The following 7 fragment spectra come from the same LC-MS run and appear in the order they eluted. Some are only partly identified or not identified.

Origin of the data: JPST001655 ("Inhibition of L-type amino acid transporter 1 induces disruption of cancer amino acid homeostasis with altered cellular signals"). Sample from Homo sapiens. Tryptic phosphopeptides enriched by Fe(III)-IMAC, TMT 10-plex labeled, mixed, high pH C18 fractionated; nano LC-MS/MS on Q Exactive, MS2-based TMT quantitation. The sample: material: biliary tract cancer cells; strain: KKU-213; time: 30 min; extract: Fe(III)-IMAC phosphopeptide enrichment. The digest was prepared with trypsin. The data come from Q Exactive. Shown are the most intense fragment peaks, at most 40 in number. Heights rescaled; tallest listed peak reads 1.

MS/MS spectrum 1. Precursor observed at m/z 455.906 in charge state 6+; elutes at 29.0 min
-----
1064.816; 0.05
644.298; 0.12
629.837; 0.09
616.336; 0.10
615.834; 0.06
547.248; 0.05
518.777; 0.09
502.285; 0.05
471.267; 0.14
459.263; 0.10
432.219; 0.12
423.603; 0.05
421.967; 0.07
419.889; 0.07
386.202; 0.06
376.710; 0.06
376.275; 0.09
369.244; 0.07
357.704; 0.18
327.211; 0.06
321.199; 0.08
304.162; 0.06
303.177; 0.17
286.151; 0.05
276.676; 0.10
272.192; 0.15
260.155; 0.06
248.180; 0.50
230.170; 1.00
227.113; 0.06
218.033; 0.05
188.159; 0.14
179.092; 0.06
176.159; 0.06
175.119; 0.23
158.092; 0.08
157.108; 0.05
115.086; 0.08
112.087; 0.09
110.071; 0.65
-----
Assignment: no reliable match

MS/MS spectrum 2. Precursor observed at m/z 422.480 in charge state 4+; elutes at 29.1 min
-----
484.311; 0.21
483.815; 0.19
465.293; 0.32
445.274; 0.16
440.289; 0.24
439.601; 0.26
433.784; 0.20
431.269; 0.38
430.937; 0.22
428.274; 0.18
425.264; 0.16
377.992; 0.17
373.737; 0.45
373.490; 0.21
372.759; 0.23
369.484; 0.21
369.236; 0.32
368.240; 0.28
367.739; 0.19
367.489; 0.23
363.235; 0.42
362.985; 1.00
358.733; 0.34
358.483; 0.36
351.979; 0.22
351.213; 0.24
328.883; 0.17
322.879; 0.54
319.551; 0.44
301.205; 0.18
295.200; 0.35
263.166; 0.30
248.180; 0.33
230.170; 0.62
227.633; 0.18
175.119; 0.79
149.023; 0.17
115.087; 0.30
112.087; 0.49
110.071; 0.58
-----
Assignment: none found

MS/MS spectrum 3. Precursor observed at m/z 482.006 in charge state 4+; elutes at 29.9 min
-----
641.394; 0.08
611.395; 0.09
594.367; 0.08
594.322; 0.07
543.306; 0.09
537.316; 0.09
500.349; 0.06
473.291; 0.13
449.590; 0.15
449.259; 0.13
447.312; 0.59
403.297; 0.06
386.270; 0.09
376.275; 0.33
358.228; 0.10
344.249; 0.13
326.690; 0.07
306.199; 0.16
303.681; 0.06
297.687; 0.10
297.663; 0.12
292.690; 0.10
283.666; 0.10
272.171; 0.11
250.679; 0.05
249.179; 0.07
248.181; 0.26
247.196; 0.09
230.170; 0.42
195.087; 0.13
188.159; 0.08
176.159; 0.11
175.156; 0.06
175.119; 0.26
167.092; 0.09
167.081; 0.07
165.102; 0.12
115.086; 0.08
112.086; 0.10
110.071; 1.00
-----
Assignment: unidentified

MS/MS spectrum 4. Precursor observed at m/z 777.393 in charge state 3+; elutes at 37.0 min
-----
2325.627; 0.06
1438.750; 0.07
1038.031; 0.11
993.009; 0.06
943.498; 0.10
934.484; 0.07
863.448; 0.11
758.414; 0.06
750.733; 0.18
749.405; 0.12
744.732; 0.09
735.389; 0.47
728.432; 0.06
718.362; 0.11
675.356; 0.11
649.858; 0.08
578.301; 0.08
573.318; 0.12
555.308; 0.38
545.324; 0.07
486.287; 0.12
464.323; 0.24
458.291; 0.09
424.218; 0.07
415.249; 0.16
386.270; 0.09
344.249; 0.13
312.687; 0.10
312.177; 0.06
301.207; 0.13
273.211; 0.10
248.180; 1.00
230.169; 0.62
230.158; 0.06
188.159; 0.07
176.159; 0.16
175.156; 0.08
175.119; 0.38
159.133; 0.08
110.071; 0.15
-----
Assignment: no peptide assigned

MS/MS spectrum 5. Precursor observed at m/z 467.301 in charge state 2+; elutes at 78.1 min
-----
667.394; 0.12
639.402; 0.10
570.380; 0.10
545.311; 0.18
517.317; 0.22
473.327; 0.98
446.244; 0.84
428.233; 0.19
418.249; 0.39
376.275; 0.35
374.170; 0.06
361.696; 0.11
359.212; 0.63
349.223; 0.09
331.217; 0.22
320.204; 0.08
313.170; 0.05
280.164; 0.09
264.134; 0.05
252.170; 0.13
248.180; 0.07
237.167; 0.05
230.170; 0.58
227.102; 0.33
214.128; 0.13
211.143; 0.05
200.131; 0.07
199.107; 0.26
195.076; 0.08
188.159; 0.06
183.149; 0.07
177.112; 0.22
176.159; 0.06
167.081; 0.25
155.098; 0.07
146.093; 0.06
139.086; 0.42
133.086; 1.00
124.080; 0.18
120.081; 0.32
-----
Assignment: none found

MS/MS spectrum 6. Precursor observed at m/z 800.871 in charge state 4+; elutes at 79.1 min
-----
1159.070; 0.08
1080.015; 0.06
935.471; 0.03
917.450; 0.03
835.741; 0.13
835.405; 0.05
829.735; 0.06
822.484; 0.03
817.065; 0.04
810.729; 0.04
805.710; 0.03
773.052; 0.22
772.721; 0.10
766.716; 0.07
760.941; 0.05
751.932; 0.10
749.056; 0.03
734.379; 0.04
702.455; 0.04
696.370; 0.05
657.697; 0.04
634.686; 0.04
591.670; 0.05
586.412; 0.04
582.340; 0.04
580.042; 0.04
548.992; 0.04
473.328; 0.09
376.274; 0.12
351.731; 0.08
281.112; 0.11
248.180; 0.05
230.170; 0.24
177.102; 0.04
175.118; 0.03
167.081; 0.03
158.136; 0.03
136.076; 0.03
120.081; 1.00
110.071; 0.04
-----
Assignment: not identified

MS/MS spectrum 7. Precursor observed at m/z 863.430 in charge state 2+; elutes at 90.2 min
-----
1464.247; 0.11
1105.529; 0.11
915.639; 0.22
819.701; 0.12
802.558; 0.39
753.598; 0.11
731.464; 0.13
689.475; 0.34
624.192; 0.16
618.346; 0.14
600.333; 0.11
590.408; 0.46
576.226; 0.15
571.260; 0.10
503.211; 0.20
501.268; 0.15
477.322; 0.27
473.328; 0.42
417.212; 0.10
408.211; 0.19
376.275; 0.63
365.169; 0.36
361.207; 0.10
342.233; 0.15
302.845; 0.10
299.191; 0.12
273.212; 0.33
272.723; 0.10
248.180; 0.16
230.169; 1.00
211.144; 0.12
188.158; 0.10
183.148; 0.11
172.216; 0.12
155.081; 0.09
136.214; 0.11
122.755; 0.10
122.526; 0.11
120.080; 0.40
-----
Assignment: [Acetyl]-PEFLEDPS[Phospho]VLTK[TMT6plex], probability 0.40
Explained peaks:
120.08: imm F
230.17: whole tag
376.28: y1
477.32: y2
590.41: y3
689.48: y4